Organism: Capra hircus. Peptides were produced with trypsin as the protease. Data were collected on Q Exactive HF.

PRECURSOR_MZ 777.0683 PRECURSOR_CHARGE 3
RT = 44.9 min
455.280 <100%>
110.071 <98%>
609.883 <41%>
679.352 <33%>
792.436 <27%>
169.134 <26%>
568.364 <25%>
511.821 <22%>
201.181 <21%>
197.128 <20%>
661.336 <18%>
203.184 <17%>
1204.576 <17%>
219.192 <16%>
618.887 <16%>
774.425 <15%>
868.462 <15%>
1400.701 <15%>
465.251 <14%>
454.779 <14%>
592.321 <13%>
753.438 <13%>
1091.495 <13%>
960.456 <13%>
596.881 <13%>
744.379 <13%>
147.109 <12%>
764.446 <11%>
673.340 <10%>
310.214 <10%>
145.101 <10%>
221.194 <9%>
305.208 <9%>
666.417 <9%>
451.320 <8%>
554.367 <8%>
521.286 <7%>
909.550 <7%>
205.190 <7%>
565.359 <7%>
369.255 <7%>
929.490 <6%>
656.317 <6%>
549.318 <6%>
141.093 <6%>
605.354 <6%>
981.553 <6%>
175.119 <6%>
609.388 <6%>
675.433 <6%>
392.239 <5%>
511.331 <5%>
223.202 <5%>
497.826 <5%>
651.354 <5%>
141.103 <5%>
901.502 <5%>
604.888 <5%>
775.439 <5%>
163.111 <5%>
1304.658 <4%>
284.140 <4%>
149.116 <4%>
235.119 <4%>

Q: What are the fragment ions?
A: 175.119: y1 +R, 673.340: y5, 744.379: y6 +A, 960.456: y8 +SE, 1091.495: y9 +M, 1204.576: y10 +L, 1400.701: y12 +PV, 392.239: b1 +[+304.2054]-S, 521.286: b2 +E, 592.321: b3 +A, 679.352: b4 +S, 792.436: b5 +L, 929.490: b6 +H, 465.251: b6²⁺, 656.317: y5-NH3, 661.336: b4-H2O, 774.425: b5-H2O, 868.462: b14-H2O²⁺, 764.446: a5, 901.502: a6, 310.214: internal PVL, 110.071: Imm-H

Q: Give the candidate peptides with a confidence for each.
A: [+304.2054]-SEASLHPVLMSEAPWNTR
Match confidence: secure

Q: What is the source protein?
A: Actin like 6A (ACTL6A, A0A452EY41), residues 71 to 88.